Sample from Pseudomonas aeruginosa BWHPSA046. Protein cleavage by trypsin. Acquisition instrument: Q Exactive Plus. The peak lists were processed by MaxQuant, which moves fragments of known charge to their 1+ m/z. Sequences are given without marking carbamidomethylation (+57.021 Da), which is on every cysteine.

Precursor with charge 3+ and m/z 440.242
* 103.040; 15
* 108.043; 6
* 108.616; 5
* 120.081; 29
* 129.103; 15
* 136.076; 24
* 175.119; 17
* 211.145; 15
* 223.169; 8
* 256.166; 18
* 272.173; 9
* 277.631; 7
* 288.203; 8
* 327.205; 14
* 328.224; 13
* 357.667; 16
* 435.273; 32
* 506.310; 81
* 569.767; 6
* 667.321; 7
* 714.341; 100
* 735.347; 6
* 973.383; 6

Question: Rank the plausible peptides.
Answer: LRDVDDVAFLR (confident, 99%)

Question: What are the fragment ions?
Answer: 714.341: b6; 506.310: y4; 435.273: y3; 120.081: imm F; 175.119: y1; 288.203: y2

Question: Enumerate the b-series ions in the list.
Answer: b6.

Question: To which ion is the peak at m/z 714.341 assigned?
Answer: That's b6 at m/z 714.341, in other words the first 6 residues (LRDVDD), charge 1+.

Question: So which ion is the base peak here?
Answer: You are looking at b6 at m/z 714.341, which corresponds to the first 6 residues (LRDVDD), charge 1+.

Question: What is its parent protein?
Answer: Polyhydroxybutyrate depolymerase (ALP65_00197, A0A3M5DPH9), residues 136 to 146 (shared; other genes: 10).